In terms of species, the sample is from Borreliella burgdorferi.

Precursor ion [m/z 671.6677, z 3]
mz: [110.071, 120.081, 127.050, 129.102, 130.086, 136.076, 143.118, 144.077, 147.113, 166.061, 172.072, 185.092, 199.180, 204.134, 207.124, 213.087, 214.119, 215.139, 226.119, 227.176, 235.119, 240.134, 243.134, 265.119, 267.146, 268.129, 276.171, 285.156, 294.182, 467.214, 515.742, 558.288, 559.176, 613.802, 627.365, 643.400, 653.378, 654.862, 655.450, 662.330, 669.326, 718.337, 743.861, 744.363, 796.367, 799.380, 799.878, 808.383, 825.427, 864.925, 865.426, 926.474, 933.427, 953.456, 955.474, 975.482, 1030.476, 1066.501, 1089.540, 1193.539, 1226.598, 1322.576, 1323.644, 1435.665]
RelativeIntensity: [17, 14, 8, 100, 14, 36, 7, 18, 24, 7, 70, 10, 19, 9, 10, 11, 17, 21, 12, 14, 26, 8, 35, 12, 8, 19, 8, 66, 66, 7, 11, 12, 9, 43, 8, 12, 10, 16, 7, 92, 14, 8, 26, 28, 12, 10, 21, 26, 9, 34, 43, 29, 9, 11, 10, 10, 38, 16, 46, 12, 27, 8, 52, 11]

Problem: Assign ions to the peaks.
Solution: y1 = 147.113, y2 = 294.182, y5 = 669.326, y6 = 825.427, y7 = 926.474, y8 = 1089.540, y9 = 1226.598, y9^2+ = 613.802, y10 = 1323.644, y10^2+ = 662.330, y11^2+ = 743.861, y12^2+ = 808.383, y13^2+ = 864.925, b2 = 172.072, b3 = 285.156, y1-H2O = 129.102, y1-NH3 = 130.086, y2-H2O = 276.171, y12-H2O^2+ = 799.380, b3-H2O = 267.146, b3-NH3 = 268.129, a2 = 144.077, internal-LL-CO = 199.180, internal-PH-CO = 207.124, internal-LE-CO = 215.139, internal-LL = 227.176, internal-PH = 235.119, internal-LE = 243.134, internal-YT = 265.119, internal-HYTR = 558.288, H immonium = 110.071, F immonium = 120.081, Y immonium = 136.076, y11^2+ isotope = 744.363, y13^2+ isotope = 865.426

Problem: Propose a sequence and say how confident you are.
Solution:
1. NGLLEYPHYTRPYN[Deamidated]FK [very high]

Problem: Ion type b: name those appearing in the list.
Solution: b2 and b3.